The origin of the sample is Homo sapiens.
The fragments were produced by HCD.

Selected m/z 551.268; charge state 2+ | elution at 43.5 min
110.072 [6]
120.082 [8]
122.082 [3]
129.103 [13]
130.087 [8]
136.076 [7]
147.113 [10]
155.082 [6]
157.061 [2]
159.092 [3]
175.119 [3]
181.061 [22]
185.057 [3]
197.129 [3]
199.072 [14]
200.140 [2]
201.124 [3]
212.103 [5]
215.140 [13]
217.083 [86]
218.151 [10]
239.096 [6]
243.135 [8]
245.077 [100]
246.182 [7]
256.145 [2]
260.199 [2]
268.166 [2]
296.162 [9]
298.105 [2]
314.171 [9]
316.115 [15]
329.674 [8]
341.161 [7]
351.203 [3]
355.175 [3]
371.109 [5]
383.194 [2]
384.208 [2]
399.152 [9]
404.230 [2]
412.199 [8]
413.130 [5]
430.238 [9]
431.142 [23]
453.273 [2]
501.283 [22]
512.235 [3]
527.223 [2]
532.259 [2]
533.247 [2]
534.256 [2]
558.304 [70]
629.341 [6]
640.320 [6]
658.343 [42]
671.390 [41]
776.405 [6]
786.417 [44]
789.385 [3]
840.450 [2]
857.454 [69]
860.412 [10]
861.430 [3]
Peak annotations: y1 +K (147.11) | y2 +A (218.15) | y3 +W (404.23) | y4 +P (501.28) | y5 +G (558.30) | y6 +I (671.39) | y7 +D (786.42) | y8 +A (857.45) | b2 +DE (245.08) | b3 +A (316.12) | b4 +D (431.14) | y1-18 (129.10) | y1-17 (130.09) | y2-18 (200.14) | y2-17 (201.12) | b3-18 (298.11) | b4-18 (413.13) | a2 (217.08) | internal-GP (155.08) | internal-IGP (268.17) | internal-GPW (341.16) | internal-PWA (355.18) | internal-DIGP (383.19) | internal-GPWA (412.20) | immonium W (159.09)
Candidate: DEADIGPWAK
Assignment confidence: secure, 99%
Not ruled out: none found
Mods: none
Protein match: Melanoma-associated antigen D2 (MAGED2, Q9UNF1)
Residues: 519-528
Protein's organism: Homo sapiens
Residues whose order the peaks leave open: D1-E2